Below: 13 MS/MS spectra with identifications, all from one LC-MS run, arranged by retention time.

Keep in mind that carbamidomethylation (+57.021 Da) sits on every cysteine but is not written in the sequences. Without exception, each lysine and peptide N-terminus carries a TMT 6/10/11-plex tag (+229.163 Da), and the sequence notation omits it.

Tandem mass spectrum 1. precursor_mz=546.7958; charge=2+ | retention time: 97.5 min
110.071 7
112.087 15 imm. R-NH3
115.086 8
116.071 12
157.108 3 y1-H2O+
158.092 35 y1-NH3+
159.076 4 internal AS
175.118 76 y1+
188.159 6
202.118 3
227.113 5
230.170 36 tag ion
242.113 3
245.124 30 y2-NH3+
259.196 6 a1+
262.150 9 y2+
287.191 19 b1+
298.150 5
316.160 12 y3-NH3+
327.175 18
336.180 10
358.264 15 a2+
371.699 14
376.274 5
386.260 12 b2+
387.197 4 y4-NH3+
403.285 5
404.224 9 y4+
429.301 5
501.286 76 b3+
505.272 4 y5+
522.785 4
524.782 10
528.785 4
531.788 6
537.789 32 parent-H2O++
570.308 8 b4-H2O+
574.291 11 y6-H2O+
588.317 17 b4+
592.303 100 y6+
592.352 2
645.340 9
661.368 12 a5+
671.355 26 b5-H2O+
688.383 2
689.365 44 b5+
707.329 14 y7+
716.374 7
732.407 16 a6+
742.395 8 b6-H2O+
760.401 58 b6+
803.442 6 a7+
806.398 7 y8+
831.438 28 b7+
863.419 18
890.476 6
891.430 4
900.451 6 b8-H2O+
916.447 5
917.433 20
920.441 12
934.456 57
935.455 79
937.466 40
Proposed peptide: GVDSTAASR
Probability: 99%
Calculated monoisotopic mass: 1091.5774 Da
Mass error: -0.3 ppm
Bond coverage: 8 of 8
Source protein: hydroxyethylthiazole kinase (THI10p, A8HY76)
Species: Chlamydomonas reinhardtii
Residues the ladder does not order: none

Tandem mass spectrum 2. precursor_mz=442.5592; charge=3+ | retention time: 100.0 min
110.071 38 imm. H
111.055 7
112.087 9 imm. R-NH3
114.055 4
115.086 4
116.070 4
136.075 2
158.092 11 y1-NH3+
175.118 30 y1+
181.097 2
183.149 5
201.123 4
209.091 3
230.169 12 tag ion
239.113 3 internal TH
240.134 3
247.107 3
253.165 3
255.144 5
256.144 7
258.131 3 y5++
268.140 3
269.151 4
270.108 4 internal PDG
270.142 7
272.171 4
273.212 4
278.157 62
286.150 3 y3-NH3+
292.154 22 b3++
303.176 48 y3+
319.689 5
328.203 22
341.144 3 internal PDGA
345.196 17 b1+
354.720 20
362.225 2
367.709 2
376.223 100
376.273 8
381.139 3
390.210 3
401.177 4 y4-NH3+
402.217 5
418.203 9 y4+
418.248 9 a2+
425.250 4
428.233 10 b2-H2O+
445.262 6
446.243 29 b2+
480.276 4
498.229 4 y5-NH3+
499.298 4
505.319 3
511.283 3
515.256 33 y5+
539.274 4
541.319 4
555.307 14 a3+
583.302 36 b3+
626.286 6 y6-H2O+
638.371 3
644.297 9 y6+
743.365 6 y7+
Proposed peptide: DTHVEPDGAR
Probability: 99%
Calculated monoisotopic mass: 1324.6574 Da
Mass error: -1.3 ppm
Bond coverage: 8 of 9
Source protein: Serine aminopeptidase S33 domain-containing protein (CHLRE_09g390541v5, A0A2K3DE38)
Species: Chlamydomonas reinhardtii
Residues the ladder does not order: G8-A9

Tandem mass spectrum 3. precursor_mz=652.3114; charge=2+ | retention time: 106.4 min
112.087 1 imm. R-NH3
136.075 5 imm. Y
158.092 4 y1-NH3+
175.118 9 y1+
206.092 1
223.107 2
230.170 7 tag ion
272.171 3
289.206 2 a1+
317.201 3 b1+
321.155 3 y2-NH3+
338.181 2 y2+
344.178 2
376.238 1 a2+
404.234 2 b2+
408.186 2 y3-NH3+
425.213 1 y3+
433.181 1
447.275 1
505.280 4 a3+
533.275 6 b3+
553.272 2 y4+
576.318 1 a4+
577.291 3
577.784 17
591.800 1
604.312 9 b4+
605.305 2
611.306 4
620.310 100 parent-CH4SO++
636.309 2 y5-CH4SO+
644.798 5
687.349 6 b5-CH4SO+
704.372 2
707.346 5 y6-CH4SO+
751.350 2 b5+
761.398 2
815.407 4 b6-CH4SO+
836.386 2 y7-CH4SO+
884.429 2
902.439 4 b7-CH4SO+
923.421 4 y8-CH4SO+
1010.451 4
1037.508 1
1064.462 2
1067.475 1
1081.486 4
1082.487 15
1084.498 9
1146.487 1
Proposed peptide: SSEAM[+15.9949]QSYR
Probability: 99%
Calculated monoisotopic mass: 1302.6077 Da
Mass error: +0.4 ppm
Bond coverage: 8 of 8
Source protein: Intraflagellar transport protein 172 (IFT172, Q5DM57)
Species: Chlamydomonas reinhardtii
Residues the ladder does not order: none

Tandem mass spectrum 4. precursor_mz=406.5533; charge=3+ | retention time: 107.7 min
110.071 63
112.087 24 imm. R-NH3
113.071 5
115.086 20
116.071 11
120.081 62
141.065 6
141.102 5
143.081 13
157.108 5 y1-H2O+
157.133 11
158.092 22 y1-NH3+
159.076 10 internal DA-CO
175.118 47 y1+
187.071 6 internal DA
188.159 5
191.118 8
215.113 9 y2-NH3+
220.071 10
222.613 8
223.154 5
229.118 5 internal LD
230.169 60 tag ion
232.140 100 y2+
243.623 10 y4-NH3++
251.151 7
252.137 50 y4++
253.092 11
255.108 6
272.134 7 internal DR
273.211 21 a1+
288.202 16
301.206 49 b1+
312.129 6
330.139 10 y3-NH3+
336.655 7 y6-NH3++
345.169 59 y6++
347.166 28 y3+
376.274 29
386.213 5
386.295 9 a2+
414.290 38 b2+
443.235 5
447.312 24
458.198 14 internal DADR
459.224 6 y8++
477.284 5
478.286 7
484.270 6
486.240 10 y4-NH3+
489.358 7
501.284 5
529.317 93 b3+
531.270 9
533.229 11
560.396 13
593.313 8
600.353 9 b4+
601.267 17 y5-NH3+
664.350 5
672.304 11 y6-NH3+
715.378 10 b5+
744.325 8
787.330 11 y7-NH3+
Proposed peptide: ALDADRDGR
Probability: 99%
Calculated monoisotopic mass: 1216.6363 Da
Mass error: +1.4 ppm
Bond coverage: 8 of 8
Source protein: EF-hand domain-containing protein (CHLRE_14g609202v5, A0A2K3CX80)
Species: Chlamydomonas reinhardtii
Residues the ladder does not order: none

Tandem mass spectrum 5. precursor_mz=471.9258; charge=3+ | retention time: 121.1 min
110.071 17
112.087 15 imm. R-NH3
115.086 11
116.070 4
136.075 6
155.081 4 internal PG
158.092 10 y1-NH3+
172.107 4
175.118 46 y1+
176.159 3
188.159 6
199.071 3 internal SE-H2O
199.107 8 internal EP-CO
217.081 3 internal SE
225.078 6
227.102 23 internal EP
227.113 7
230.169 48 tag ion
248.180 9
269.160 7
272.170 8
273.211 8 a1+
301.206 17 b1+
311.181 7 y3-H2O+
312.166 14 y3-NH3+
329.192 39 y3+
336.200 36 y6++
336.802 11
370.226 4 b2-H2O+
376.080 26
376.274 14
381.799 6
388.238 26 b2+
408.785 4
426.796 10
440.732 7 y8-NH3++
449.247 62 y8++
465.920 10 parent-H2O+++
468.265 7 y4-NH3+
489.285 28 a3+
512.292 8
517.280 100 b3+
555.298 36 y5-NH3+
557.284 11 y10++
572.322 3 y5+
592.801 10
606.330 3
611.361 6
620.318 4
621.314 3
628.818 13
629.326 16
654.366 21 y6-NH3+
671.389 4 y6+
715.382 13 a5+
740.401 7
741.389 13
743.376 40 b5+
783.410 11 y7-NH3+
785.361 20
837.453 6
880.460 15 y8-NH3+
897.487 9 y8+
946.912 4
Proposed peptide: ASEPEVSRPGR
Probability: 99%
Calculated monoisotopic mass: 1412.7575 Da
Mass error: -1.3 ppm
Bond coverage: 7 of 10
Source protein: Uncharacterized protein (CHLRE_01g004200v5, A0A2K3E4Z5)
Species: Chlamydomonas reinhardtii
Residues the ladder does not order: P4-E5, S7-R8, P9-G10

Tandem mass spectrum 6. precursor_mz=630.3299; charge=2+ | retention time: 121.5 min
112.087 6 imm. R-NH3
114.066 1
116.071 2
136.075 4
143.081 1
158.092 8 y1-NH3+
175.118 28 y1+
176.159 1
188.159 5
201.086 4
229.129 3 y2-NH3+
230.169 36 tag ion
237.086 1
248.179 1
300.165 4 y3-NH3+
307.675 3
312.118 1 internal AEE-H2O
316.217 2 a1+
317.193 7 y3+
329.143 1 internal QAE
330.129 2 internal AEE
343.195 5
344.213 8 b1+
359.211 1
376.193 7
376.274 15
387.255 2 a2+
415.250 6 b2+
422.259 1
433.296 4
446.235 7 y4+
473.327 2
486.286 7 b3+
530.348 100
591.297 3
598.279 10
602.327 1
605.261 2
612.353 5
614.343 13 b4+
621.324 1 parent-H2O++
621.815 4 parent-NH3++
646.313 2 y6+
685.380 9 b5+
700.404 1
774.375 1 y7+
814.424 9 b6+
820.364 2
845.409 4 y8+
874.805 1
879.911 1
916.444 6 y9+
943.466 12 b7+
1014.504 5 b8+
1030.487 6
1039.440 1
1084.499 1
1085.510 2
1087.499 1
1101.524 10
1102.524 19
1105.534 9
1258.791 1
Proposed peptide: NAAQAEEAAR
Probability: 99%
Calculated monoisotopic mass: 1258.6469 Da
Mass error: -1.3 ppm
Bond coverage: 9 of 9
Source protein: WW domain-containing protein (CHLRE_06g278234v5, A0A2K3DP80)
Species: Chlamydomonas reinhardtii
Residues the ladder does not order: none

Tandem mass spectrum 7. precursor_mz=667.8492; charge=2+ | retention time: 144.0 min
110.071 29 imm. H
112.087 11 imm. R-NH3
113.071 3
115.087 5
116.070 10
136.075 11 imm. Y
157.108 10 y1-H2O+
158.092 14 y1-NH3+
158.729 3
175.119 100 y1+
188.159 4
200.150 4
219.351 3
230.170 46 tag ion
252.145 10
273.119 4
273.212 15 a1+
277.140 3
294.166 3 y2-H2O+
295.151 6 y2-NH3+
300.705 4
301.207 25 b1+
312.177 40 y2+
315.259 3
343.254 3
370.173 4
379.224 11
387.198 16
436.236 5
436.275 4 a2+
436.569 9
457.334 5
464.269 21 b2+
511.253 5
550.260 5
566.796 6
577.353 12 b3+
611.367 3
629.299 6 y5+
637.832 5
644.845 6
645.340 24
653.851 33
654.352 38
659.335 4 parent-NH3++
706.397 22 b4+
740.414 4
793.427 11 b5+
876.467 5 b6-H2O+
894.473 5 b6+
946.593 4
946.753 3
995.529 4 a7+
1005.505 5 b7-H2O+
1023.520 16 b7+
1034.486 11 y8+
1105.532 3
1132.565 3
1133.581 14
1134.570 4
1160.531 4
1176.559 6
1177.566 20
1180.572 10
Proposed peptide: AYLESTEHR
Probability: 99%
Calculated monoisotopic mass: 1333.6829 Da
Mass error: +0.7 ppm
Bond coverage: 8 of 8
Source protein: Dynein regulatory complex subunit 2 (DRC2, A8JB22)
Species: Chlamydomonas reinhardtii
Residues the ladder does not order: none

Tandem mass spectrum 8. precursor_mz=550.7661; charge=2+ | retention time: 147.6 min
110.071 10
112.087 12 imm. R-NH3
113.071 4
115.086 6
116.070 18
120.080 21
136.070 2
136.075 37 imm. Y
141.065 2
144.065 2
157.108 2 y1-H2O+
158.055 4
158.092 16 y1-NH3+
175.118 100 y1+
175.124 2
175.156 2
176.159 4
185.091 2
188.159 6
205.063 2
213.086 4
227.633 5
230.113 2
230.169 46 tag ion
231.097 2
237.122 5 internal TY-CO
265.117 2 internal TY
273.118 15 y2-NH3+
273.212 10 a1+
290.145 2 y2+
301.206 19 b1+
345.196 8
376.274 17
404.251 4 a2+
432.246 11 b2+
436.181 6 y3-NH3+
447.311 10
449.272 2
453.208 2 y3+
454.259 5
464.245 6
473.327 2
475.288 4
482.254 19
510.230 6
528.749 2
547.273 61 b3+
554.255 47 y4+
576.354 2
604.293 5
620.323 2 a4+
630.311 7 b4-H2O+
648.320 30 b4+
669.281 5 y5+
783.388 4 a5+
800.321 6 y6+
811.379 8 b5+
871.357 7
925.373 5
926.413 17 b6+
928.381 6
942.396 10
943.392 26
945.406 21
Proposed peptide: AMDTYDR
Probability: 99%
Calculated monoisotopic mass: 1099.5171 Da
Mass error: +0.5 ppm
Bond coverage: 6 of 6
Source protein: Uncharacterized protein (CHLRE_12g555950v5, A0A2K3D5V4)
Species: Chlamydomonas reinhardtii
Residues the ladder does not order: none

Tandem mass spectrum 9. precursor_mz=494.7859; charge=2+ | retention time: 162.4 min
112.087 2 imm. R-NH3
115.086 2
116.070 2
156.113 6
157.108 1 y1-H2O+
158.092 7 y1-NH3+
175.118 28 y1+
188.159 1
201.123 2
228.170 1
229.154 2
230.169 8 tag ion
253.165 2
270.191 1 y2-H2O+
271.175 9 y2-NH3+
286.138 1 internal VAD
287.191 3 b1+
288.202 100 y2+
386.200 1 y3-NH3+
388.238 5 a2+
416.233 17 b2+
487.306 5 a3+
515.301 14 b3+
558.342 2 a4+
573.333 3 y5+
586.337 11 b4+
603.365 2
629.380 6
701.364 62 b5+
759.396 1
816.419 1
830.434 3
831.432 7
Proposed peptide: GEVADLR
Probability: 99%
Calculated monoisotopic mass: 987.5552 Da
Mass error: +2.1 ppm
Bond coverage: 6 of 6
Source protein: Uncharacterized protein (CHLRE_01g012800v5, A8HPD5)
Species: Chlamydomonas reinhardtii
Residues the ladder does not order: none

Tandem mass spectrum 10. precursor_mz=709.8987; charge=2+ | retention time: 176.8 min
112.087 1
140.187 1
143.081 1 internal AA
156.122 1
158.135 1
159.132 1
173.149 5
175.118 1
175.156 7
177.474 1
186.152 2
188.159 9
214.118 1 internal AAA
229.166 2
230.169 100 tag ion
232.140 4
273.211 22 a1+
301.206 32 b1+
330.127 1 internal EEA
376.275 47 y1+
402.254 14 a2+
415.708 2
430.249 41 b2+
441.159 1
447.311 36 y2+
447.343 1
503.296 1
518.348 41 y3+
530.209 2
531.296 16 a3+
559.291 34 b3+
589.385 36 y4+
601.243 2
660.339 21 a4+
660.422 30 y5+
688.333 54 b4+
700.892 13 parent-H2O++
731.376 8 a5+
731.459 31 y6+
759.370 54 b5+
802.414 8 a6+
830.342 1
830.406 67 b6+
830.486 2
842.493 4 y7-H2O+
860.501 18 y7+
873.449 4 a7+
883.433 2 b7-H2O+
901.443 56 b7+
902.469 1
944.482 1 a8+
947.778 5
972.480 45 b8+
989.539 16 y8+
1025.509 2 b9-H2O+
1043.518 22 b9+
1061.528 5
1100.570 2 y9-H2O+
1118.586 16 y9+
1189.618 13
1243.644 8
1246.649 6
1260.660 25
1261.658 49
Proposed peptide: AEEEAAAAAK
Probability: 99%
Calculated monoisotopic mass: 1417.7819 Da
Mass error: +0.7 ppm
Bond coverage: 9 of 9
Residues the ladder does not order: none

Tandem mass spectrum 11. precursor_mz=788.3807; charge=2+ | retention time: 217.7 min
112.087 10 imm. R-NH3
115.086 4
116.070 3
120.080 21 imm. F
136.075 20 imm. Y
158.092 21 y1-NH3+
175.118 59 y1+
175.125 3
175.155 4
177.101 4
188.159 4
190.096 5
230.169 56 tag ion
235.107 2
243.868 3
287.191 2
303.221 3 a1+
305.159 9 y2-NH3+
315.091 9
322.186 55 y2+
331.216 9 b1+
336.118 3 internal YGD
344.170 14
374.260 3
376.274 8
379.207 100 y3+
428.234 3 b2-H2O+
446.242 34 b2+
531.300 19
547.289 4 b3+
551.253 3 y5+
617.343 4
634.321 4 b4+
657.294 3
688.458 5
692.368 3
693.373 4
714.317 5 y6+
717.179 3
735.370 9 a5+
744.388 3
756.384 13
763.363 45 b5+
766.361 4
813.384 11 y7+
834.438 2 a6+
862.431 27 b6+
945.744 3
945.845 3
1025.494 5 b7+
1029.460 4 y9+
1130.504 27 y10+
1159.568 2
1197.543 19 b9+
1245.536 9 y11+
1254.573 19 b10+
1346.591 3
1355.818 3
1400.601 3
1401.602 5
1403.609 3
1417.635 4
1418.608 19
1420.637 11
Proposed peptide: TDTSEVYGDGFR
Probability: 99%
Calculated monoisotopic mass: 1574.7416 Da
Mass error: +3.4 ppm
Bond coverage: 10 of 11
Source protein: LIM zinc-binding domain-containing protein (CHLRE_10g424350v5, A0A2K3D9D8)
Species: Chlamydomonas reinhardtii
Residues the ladder does not order: G8-D9

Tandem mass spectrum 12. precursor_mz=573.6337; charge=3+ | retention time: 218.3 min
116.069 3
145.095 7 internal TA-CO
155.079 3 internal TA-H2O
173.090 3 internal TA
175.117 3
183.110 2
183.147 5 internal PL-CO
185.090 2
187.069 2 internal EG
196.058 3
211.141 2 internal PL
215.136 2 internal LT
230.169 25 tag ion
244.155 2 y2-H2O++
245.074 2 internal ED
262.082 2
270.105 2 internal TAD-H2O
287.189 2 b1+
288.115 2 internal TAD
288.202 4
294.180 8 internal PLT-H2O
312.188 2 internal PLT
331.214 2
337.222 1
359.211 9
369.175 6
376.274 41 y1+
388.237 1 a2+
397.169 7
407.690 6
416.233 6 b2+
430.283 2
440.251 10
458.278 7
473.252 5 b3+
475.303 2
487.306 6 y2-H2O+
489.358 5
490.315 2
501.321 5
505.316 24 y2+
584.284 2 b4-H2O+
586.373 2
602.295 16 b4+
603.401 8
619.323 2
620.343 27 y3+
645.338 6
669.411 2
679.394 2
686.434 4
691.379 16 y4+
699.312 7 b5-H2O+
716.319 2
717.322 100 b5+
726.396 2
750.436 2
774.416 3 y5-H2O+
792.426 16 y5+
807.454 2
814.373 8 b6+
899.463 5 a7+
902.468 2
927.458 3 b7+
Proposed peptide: GEGEDPLTADEK
Probability: 99%
Calculated monoisotopic mass: 1717.8776 Da
Mass error: +1.0 ppm
Bond coverage: 11 of 11
Source protein: Uncharacterized protein (CHLRE_09g392282v5, A0A2K3DE97)
Species: Chlamydomonas reinhardtii
Residues the ladder does not order: none

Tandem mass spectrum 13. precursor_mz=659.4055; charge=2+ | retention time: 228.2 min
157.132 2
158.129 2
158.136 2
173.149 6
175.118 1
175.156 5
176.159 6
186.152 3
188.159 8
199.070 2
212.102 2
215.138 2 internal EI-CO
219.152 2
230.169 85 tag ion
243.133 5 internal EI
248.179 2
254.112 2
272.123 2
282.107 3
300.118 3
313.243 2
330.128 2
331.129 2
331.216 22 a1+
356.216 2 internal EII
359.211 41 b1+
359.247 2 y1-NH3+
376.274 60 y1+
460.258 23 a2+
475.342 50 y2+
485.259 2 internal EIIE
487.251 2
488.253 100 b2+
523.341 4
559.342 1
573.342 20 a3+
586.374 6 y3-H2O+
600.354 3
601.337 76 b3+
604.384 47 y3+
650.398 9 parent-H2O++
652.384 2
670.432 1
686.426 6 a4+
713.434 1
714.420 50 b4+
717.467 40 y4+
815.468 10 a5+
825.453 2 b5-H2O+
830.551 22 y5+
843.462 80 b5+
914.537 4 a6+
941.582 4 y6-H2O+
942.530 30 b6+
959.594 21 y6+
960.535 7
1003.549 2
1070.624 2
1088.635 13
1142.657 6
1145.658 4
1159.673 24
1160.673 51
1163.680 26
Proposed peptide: EEIIEVK
Probability: 99%
Calculated monoisotopic mass: 1316.7957 Da
Mass error: +0.6 ppm
Bond coverage: 6 of 6
Source protein: Dynein gamma chain, flagellar outer arm (ODA2, Q39575)
Species: Chlamydomonas reinhardtii
Residues the ladder does not order: none

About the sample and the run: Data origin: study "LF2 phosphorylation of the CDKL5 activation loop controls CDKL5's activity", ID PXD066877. The sample originates from Chlamydomonas reinhardtii. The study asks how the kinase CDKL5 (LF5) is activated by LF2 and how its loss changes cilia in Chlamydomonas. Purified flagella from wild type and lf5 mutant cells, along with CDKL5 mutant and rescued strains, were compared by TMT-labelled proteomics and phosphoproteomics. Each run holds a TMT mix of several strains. Conditions of this sample: method: TMT 6-plex, Q Exactive Plus. The digestion used trypsin. The method of fragmentation was HCD.